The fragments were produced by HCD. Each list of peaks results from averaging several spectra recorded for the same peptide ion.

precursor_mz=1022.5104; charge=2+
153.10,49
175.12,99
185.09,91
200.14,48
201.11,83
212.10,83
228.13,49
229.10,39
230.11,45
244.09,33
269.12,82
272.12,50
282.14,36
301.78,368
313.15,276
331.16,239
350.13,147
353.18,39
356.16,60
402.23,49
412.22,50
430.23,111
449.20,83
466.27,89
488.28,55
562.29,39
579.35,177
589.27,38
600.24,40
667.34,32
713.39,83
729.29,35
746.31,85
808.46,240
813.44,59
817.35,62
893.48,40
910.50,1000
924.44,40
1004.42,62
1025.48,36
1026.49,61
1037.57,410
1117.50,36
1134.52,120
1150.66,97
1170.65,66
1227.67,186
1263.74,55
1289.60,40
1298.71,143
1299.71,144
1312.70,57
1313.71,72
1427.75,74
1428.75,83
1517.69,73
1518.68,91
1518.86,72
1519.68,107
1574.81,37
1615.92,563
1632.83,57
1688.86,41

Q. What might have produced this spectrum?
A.
1. PNGSGGFEAGFIPPVEAIER: 99%

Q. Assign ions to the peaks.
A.
y1: 175.12
b2: 212.10
b3: 269.12
b4: 356.16
y4: 488.28
b7-NH3: 600.24
b8-NH3: 729.29
b8: 746.31
y7: 813.44
b9: 817.35
y8-NH3: 893.48
y8: 910.50
b11-NH3: 1004.42
b12-NH3: 1117.50
b12: 1134.52
y10: 1170.65
y11: 1227.67
y12: 1298.71
y12 iso1: 1299.71
y13: 1427.75
y13 iso1: 1428.75
y14: 1574.81
y16: 1688.86

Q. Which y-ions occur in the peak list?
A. y1, y4, y7, y8, y10, y11, y12, y13, y14 and y16.

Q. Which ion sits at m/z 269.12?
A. m/z 269.12 is due to b3, that is, the first 3 residues (PNG), charge 1+.

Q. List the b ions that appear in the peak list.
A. b2, b3, b4, b8, b9 and b12.

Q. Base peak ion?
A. At m/z 910.50: y8, corresponding to the last 8 residues (PPVEAIER), charge 1+.